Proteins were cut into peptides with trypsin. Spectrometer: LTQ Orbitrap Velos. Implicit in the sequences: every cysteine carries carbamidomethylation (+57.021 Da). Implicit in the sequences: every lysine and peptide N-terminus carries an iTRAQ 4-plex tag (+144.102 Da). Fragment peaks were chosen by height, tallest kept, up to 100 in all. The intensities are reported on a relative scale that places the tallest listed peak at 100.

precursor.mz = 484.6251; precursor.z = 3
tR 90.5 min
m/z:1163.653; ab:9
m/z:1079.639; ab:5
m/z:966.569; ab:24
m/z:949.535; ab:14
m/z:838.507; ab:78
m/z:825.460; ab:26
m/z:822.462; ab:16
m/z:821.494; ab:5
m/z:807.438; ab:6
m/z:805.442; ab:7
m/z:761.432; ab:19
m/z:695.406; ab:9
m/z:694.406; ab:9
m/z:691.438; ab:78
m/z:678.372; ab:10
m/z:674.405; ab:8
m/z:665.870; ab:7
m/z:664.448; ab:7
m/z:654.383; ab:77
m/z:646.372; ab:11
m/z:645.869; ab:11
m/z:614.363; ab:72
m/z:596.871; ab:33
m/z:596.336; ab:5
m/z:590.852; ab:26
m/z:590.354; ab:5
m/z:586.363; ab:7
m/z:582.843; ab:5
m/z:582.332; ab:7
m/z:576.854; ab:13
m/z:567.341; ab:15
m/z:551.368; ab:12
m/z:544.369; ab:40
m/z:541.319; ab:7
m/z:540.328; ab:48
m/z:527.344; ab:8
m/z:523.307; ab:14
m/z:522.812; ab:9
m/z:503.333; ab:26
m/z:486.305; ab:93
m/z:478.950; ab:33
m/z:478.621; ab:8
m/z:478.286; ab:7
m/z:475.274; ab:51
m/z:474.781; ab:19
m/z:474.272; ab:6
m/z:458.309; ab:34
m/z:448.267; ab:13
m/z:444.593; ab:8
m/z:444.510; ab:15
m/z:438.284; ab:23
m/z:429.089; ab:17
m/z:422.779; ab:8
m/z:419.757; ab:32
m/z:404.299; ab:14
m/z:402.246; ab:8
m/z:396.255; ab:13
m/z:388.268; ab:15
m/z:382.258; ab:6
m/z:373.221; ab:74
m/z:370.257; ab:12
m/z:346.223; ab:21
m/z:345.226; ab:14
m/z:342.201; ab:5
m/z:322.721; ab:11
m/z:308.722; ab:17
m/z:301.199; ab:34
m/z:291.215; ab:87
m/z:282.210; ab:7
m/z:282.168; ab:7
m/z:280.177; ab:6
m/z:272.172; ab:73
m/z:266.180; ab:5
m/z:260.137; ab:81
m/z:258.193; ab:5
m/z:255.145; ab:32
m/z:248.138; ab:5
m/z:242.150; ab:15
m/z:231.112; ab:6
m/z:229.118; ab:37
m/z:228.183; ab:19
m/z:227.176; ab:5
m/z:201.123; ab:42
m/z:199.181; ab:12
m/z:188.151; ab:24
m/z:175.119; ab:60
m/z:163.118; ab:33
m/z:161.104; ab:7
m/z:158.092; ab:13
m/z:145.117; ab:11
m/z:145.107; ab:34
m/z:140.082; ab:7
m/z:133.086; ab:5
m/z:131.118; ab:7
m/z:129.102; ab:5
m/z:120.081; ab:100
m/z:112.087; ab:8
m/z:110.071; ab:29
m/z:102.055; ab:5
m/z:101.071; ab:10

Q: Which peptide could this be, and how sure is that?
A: DLLQFFKPR (secure)

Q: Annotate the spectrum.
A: 101.071 is imm. Q | 112.087 is imm. R-17 | 120.081 is imm. F | 158.092 is y1-17 | 175.119 is y1 | 199.181 is int LL-28 | 227.176 is int LL | 242.150 is int LQ | 255.145 is y2-17 | 260.137 is b1 | 272.172 is y2 | 345.226 is a2 | 346.223 is y4^2 | 370.257 is int KP | 373.221 is b2 | 419.757 is y5^2 | 458.309 is a3 | 475.274 is y6-17^2 | 478.621 is prec-18^3 | 478.950 is prec-17^3 | 486.305 is b3 | 527.344 is y3-17 | 540.328 is y7^2 | 544.369 is y3 | 567.341 is int FFK | 590.852 is b7^2 | 596.871 is y8^2 | 614.363 is b4 | 674.405 is y4-17 | 691.438 is y4 | 761.432 is b5 | 838.507 is y5 | 949.535 is y6-17 | 966.569 is y6

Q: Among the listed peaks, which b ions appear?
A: b1, b2, b3, b4, b5 and b7.